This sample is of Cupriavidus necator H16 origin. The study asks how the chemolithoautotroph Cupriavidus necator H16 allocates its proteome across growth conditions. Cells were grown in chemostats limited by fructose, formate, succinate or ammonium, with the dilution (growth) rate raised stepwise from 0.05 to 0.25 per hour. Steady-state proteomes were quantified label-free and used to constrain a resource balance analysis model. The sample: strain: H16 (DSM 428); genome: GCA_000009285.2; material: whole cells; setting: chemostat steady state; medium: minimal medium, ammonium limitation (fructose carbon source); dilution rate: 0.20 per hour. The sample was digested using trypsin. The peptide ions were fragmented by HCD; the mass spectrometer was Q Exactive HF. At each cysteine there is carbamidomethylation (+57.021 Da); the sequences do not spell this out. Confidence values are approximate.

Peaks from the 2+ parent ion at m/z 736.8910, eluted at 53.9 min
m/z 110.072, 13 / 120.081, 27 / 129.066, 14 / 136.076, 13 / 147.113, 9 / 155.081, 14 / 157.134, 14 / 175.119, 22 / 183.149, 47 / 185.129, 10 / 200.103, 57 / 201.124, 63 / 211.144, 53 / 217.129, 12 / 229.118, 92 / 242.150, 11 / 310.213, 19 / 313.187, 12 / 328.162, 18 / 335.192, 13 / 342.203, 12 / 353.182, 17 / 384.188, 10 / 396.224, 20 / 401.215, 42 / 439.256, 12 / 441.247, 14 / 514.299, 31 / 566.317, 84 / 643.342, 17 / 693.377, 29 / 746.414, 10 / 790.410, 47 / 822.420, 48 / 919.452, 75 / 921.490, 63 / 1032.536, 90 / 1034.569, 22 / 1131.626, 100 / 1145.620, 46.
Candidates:
1) GAAQLLEFELPER [confident]
PTMs: none; Chemical formula: C66H105N17O21; Calculated mass: 1471.7671 Da; Precursor error: +0.2 ppm; Explained intensity: 40%; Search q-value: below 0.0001; Measured neutral mass: 1471.767 Da
Peak annotations: 120.081 = Imm-F, 129.066 = b2, 175.119 = y1, 200.103 = b3, 313.187 = int AQL, 328.162 = b4, 384.188 = y3-NH3, 401.215 = y3, 441.247 = b5, 514.299 = y4, 643.342 = y5, 790.410 = y6, 919.452 = y7, 1032.536 = y8, 1145.620 = y9
Probable second peptide in the scan: DLLPLVEGTTVSTK, charge 2, m/z 736.91; its peaks: 147.113 = y1, 229.118 = b2, 335.192 = y3, 342.203 = b3, 439.256 = b4, 693.377 = y7, 822.420 = y8, 921.490 = y9, 1034.569 = y10, 1131.626 = y11